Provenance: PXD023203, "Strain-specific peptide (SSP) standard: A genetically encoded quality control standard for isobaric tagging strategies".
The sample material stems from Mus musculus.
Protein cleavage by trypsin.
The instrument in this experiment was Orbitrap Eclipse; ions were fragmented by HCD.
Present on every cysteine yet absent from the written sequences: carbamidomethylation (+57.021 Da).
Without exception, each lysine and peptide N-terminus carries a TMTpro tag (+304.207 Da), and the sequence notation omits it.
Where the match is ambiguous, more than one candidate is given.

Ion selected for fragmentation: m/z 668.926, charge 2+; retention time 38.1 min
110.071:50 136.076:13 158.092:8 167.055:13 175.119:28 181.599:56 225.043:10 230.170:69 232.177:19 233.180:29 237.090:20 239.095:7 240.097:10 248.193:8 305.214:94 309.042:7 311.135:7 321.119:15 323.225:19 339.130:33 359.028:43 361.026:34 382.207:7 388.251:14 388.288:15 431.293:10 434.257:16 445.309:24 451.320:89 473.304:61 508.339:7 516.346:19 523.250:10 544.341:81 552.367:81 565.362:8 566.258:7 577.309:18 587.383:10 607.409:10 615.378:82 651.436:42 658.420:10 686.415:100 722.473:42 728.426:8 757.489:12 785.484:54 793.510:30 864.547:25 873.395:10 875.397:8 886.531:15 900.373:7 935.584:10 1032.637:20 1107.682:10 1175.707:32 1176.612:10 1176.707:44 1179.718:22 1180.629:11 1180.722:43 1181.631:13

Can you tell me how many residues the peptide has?
The peptide has 8 residues.

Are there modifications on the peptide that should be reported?
Negative.

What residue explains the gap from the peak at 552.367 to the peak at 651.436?
Delta = 99.069; match: valine (V) (residue mass 99.068).

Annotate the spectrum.
451.32: y_1 +K
552.37: y_2 +T
651.44: y_3 +V
722.47: y_4 +A
793.51: y_5 +A
864.55: y_6 +A
935.58: y_7 +A
473.30: b_2 +PA
544.34: b_3 +A
615.38: b_4 +A
686.42: b_5 +A
785.48: b_6 +V
886.53: b_7 +T
388.25: y_5-H2O++
445.31: a_2
516.35: a_3
587.38: a_4
658.42: a_5
757.49: a_6
305.21: cleaved tag

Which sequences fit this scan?
PAAAAVTK
Estimated confidence: 0.99

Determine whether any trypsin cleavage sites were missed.
Zero missed sites.

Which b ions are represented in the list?
b2, b3, b4, b5, b6 and b7.